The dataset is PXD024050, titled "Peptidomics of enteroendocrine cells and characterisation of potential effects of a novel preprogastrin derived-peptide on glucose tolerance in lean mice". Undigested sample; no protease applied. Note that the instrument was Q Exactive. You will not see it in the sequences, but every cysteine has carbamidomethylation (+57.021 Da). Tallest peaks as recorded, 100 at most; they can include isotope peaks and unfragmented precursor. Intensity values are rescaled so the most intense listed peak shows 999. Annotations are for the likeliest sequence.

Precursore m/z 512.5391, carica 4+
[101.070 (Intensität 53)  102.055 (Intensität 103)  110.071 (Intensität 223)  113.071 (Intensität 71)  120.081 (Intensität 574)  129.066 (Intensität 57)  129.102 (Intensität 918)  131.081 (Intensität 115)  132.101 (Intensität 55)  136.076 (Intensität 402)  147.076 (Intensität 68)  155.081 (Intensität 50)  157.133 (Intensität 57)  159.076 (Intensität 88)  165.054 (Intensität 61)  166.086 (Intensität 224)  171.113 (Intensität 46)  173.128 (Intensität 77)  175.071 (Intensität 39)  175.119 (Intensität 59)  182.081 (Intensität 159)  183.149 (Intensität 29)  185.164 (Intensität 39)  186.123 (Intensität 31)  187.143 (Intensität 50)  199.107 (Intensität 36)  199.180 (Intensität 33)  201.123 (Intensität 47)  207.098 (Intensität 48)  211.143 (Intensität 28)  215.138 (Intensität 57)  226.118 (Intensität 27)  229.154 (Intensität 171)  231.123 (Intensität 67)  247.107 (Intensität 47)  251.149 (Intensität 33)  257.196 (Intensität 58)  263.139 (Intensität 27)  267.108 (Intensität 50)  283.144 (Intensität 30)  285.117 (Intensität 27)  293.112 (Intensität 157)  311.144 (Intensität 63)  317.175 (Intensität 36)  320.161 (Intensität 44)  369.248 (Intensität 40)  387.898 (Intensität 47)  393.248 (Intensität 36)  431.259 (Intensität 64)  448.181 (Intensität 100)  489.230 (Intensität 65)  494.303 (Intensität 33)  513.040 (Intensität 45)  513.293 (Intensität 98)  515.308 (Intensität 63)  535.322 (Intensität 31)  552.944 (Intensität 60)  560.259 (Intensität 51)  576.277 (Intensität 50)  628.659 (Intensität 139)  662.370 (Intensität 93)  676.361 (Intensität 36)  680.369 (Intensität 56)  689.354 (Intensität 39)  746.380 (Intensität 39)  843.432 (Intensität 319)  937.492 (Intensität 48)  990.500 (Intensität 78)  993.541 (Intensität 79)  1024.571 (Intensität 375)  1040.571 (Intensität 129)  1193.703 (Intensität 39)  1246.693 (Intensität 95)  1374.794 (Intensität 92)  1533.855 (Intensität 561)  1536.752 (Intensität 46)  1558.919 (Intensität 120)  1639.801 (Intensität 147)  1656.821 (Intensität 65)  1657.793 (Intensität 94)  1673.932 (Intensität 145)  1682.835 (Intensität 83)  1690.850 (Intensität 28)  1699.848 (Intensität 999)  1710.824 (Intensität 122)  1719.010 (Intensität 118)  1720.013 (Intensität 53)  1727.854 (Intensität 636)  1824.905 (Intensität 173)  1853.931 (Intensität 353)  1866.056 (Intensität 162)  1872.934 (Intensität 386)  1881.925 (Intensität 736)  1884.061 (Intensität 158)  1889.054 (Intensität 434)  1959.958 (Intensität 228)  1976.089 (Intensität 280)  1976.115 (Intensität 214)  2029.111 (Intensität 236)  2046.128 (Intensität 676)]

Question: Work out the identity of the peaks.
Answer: y1 +Y 182.081 | y3 +HE 448.181 | y4 +K 576.277 | y5 +I 689.354 | y6 +G 746.380 | y7 +P 843.432 | y8 +F 990.500 | y10 +KK 1246.693 | y11 +K 1374.794 | y13 +AI 1558.919 | y14 +D 1673.932 | y16 +SK 1889.054 | y17 +S 1976.089 | b2 +AS 159.076 | b5 +SKD 489.230 | b17 1866.056 | y2-H2O 293.112 | b16-H2O 1719.010 | a2 131.081 | imm. E 102.055 | imm. H 110.071 | imm. F 120.081 | imm. Y 136.076 | b16-H2O isotope 1720.013

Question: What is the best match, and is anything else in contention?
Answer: ASSKDAIKKKFPGIKHEY
Estimated confidence: 0.99

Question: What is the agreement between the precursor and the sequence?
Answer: The computed m/z is 512.5388; the error is therefore +0.5 ppm.